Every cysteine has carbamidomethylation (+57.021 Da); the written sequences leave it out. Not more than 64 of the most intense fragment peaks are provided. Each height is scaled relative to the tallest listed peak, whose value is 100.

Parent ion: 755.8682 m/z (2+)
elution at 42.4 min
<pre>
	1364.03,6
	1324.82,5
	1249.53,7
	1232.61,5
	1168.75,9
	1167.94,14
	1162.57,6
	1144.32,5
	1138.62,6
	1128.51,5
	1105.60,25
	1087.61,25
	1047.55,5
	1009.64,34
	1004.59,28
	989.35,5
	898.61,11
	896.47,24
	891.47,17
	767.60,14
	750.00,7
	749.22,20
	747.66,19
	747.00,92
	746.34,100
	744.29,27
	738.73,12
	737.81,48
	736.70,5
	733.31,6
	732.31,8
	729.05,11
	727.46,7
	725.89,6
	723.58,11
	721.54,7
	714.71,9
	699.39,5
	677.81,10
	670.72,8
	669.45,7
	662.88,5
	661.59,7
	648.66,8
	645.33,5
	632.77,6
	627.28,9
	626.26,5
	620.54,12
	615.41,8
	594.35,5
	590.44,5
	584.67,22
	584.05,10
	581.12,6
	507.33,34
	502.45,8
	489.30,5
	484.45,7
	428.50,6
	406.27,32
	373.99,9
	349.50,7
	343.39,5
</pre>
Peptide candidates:
1. VSDAELEFLTGSDK (secure)
PTMs: none | Chemical formula: C65H103N15O26 | Monoisotopic mass: 1509.7199 Da | Precursor mass error: +1.3 ppm | Share of listed intensity explained: 46% | Bonds covered: 10 of 13 | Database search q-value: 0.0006 | Order taken from the database: V1-S2, D3-A4, D13-K14
Fragment matches: 406.27 y4, 507.33 y5, 620.54 y6, 767.60 y7, 896.47 y8, 1009.64 y9, 1138.62 y10, 1324.82 y12, 662.88 y12(2+), 502.45 b5, 615.41 b6, 744.29 b7, 891.47 b8, 1004.59 b9, 1105.60 b10, 1162.57 b11, 1249.53 b12, 489.30 y5-H2O, 1087.61 b10-H2O, 1232.61 b12-NH3, 747.00 prec-H2O(2+)

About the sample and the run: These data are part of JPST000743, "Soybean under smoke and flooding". The study asks how plant-derived smoke affects early growth of soybean and its tolerance to flooding. Soybean seedlings were treated with 2000 ppm plant-derived smoke or left untreated, with or without flooding stress, and roots including hypocotyl were analysed by gel-free/label-free proteomics and metabolomics. The peptides come from proteins digested with trypsin. The instrument used was LTQ Orbitrap. The fragment scans are low resolution (about ±0.5 m/z).